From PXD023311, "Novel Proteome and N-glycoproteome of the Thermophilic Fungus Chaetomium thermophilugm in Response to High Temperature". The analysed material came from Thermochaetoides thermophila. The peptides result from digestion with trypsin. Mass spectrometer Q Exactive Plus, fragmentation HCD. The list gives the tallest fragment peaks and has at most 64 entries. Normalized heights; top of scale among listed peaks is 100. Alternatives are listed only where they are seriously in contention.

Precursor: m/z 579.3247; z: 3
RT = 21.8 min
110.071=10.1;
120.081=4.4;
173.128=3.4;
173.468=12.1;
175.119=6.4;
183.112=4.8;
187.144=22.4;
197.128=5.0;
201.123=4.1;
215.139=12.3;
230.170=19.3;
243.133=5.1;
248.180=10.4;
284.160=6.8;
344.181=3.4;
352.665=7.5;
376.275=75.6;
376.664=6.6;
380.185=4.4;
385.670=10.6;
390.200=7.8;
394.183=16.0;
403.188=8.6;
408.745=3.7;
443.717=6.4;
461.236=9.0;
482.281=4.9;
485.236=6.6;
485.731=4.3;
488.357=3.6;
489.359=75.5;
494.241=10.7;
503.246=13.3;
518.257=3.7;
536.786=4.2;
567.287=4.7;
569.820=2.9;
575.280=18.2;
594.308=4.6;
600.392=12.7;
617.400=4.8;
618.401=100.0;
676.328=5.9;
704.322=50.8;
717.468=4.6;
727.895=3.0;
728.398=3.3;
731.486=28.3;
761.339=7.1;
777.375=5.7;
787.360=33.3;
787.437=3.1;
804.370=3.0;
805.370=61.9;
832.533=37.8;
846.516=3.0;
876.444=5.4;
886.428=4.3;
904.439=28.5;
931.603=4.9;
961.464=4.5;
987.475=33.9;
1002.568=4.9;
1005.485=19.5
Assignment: (tmt)-C(cam)ANETVTIELK(tmt) (almost certain, 99%)
Formula: C69[13C]8H132N16[15N]2O24S
Calculated mass: 1734.9592 Da
Precursor mass error: -4.0 ppm
Explained intensity: 76%
Bond coverage: 10 of 10
From protein: Small nuclear ribonucleoprotein Sm D1 (CTHT_0003330, G0RZL0)
Species: Chaetomium thermophilum
Precursor neutral mass: 1734.952 Da
Residues the ladder does not order: none
Annotation:
| m/z | ion |
|---|---|
| 376.275 | y1 |
| 489.359 | y2 |
| 618.401 | y3 |
| 731.486 | y4 |
| 832.533 | y5 |
| 931.603 | y6 |
| 390.200 | b1 |
| 461.236 | b2 |
| 575.280 | b3 |
| 704.322 | b4 |
| 805.370 | b5 |
| 904.439 | b6 |
| 1005.485 | b7 |
| 600.392 | y3-H2O |
| 787.360 | b5-H2O |
| 886.428 | b6-H2O |
| 987.475 | b7-H2O |
| 676.328 | a4 |
| 777.375 | a5 |
| 876.444 | a6 |
| 173.128 | internal TV-CO |
| 183.112 | internal TV-H2O |
| 187.144 | internal TI-CO |
| 197.128 | internal TI-H2O |
| 201.123 | internal TV |
| 215.139 | internal TI |
| 243.133 | internal IE |
| 344.181 | internal TIE |
| 230.170 | intact tag |